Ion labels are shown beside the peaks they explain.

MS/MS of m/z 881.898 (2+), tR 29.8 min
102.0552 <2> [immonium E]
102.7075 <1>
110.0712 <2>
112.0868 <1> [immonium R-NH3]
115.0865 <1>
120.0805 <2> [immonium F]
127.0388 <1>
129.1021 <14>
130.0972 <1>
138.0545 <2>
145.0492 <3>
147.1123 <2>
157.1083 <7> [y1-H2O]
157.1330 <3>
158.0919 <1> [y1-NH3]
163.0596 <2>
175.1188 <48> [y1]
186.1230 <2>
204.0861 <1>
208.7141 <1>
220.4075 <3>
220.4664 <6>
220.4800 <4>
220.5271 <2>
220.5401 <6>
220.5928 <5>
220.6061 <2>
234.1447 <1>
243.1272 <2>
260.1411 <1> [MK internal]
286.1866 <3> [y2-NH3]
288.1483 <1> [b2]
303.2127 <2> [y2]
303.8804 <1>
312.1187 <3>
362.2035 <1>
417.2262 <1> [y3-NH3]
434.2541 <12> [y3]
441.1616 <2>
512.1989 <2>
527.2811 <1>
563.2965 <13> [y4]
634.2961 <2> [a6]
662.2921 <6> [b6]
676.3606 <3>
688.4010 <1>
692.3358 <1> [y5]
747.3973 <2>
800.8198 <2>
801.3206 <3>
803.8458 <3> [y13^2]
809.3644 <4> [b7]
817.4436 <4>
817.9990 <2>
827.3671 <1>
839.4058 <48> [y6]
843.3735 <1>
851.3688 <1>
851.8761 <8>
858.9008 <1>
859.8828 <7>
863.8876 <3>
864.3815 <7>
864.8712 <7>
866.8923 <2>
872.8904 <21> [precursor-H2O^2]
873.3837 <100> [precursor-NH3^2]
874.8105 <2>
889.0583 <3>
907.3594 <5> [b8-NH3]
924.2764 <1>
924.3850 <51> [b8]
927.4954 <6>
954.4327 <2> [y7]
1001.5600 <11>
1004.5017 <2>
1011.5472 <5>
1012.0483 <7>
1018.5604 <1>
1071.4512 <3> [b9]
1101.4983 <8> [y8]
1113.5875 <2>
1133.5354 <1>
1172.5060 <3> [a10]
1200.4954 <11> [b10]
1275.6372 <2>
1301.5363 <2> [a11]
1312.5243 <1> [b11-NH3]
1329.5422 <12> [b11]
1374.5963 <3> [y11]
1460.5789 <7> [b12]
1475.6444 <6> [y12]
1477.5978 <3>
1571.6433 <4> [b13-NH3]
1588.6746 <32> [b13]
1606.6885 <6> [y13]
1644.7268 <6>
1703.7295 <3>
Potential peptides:
1) RMTGSEFDFEEMKR (confidence 99%)
Modifications: none | Elemental formula: C74H115N21O25S2 | Explained intensity: 70% | Protein: Rab GDP dissociation inhibitor beta (GDI2, P50395) | Residues: 423-436 | Neutral mass: 1761.781 Da | Stretches of unproven order: G4-E6

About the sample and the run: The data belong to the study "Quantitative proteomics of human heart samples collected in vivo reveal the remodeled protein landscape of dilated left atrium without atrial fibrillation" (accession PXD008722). Biological source: Homo sapiens. The sample: material: right atrium biopsy; clinical group: mitral valve regurgitation; fraction: 5. Proteins were proteolysed with trypsin. The measurements used Q Exactive as the mass spectrometer and HCD for fragmentation.